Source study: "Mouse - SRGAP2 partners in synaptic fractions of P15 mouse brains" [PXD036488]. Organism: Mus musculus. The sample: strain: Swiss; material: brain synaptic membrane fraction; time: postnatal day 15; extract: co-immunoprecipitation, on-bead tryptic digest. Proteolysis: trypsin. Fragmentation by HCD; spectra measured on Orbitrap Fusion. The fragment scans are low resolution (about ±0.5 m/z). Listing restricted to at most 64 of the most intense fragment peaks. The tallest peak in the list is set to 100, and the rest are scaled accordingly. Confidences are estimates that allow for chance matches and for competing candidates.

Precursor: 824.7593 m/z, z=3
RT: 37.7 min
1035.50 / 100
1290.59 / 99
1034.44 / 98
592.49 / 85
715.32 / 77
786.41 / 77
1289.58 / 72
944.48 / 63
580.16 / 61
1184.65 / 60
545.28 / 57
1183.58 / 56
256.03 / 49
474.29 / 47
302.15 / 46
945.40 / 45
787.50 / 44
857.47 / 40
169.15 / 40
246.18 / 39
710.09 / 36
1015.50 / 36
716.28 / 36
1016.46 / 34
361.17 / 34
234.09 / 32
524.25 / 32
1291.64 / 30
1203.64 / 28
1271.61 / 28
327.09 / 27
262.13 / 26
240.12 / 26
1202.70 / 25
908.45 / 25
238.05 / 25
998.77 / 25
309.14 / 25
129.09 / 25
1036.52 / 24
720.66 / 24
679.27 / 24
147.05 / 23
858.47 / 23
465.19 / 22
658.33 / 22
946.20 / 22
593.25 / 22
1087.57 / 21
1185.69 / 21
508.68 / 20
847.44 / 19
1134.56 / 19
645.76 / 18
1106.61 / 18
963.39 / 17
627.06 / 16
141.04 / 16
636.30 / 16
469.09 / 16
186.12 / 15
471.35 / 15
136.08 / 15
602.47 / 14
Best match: NFSVGRQSSAPASPAASAAGLAGQAAK (prob. 99%)
Modified residues: none | Monoisotopic mass: 2471.2517 Da | Mass error: +1.8 ppm | Share of listed intensity explained: 47% | Cleavages seen: 14 of 26 | Order not shown by the fragments: N1-F2, S3-S9, P11-A12, P14-A15, G23-A26
Fragment matches:
y1-H2O	129.09
y1	147.05
a2	234.09
b2	262.13
y5	474.29
y6	545.28
y14^2+	592.49
y15^2+ or b13-H2O^2+	636.30
b13^2+	645.76
y7	658.33
y8	715.32
y8 iso1	716.28
y9	786.41
y9 iso1	787.50
y10	857.47
y10 iso1	858.47
y11	944.48
y11 iso1	945.40
b9	963.39
y12	1015.50
b10	1034.44
y14	1183.58
b12	1202.70
b13-H2O	1271.61
b13	1289.58